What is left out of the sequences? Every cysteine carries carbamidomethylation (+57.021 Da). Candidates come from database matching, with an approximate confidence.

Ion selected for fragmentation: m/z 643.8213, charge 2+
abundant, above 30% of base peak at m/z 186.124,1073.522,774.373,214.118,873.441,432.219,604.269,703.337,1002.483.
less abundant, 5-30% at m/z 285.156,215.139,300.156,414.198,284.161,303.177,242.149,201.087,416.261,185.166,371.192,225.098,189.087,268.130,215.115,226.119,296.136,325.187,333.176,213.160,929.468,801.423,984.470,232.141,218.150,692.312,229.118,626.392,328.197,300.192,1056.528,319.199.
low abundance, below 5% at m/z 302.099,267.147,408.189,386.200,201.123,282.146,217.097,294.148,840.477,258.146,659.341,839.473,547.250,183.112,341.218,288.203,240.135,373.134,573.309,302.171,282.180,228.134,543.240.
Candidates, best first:
#1 NVAEVAVGDEAGR - 99%
Molecular formula: C52H87N17O21; Monoisotopic mass: 1285.6262 Da; Backbone bonds with an ion: 10 of 12; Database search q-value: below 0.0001; From protein: Uncharacterized protein (LMXM_34_2400, E9B6C0); Organism: Leishmania mexicana; Measured neutral mass: 1285.628 Da; Order not shown by the fragments: N1-V2, G12-R13
Fragment ions: 186.124 (a2), 201.087 (int(AE)), 201.123 (int(EV-CO)), 214.118 (b2), 215.115 (y2-NH3), 228.134 (int(AVG)), 229.118 (int(EV)), 232.141 (y2), 267.147 (b3-H2O), 268.130 (b3-NH3), 282.146 (int(VAE-H2O)), 285.156 (b3), 300.156 (int(VAE)), 302.099 (int(GDE)), 303.177 (y3), 371.192 (int(AEVA)), 373.134 (int(GDEA)), 386.200 (a4), 414.198 (b4), 432.219 (y4), 547.250 (y5), 604.269 (y6), 703.337 (y7), 774.373 (y8), 873.441 (y9), 984.470 (b10), 1002.483 (y10), 1073.522 (y11)

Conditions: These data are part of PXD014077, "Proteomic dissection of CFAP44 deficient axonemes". Sample origin: Leishmania mexicana MHOM/GT/2001/U1103. Sample details: strain: MHOM/GT/2001/U1103 Cas9 T7; material: flagellar skeletons (axonemes) of promastigotes; genotype: parental (Cas9 T7); extract: detergent- and salt-insoluble flagellar skeleton fraction. Enzyme used for proteolysis: trypsin. Data were collected with HCD fragmentation on Q Exactive.